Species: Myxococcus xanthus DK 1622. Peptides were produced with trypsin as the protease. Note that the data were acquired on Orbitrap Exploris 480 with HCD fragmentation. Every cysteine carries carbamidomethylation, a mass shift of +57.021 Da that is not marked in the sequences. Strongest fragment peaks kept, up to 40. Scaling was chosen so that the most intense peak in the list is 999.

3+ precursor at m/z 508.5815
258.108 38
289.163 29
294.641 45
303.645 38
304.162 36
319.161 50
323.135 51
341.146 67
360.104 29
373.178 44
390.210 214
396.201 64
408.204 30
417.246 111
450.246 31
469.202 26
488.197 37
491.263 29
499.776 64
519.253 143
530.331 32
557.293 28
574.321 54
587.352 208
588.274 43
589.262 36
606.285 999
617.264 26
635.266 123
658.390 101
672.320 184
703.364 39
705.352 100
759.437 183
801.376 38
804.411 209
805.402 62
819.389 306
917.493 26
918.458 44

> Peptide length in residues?
Length: 13 residues.

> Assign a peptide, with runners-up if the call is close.
ALKDEDFVSETNR
Posterior probability: 99%

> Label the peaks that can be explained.
289.163 -> y2 | 294.641 -> y5-H2O++ | 303.645 -> y5++ | 360.104 -> internal DED | 390.210 -> y3 | 488.197 -> internal KDED | 519.253 -> y4 | 557.293 -> b5 | 588.274 -> y5-H2O | 589.262 -> y5-NH3 | 606.285 -> y5 | 672.320 -> b6 | 705.352 -> y6 | 801.376 -> b7-H2O | 819.389 -> b7 | 918.458 -> b8

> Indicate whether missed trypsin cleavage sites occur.
The count is 1, after K3.

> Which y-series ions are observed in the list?
y2, y3, y4, y5 and y6.

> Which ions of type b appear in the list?
b5, b6, b7 and b8.